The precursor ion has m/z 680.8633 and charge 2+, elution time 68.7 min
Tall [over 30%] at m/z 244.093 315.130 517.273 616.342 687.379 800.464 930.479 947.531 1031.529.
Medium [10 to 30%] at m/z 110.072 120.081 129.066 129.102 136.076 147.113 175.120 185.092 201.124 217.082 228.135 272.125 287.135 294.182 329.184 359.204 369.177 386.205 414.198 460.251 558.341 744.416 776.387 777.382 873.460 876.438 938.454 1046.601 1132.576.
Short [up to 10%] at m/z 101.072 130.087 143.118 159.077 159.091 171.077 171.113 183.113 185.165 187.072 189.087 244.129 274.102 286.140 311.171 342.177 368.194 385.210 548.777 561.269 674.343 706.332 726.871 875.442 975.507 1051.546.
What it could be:
  GADAVFIAVGTPSR, 99%
Modifications: none; Molecular formula: C60H97N17O19; Precursor mass error: -1.9 ppm; Bond coverage: 11 of 13; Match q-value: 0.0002; Order taken from the database: G1-A2, P12-S13
Ions assigned: y1 = 175.12 | y3 = 359.20 | y4 = 460.25 | y5 = 517.27 | y6 = 616.34 | y7 = 687.38 | y8 = 800.46 | y9 = 947.53 | y10 = 1046.60 | b2 = 129.07 | b3 = 244.09 | b4 = 315.13 | b5 = 414.20 | b6 = 561.27 | y3-NH3 = 342.18 | a2 = 101.07 | a4 = 287.14 | a5 = 386.21 | internal AV-CO = 143.12 | internal GT = 159.08 | internal AV = 171.11 | internal PS = 185.09 | internal AD = 187.07 | internal AVG = 228.14 | internal DAV = 286.14 | internal AVGT = 329.18 | immonium F = 120.08

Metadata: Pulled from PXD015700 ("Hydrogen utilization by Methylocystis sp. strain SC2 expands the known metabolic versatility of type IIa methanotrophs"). The sample comes from Methylocystis hydrogenophila. The sample: strain: SC2; material: cells. Proteolysis: trypsin. The measurements were made on Q Exactive.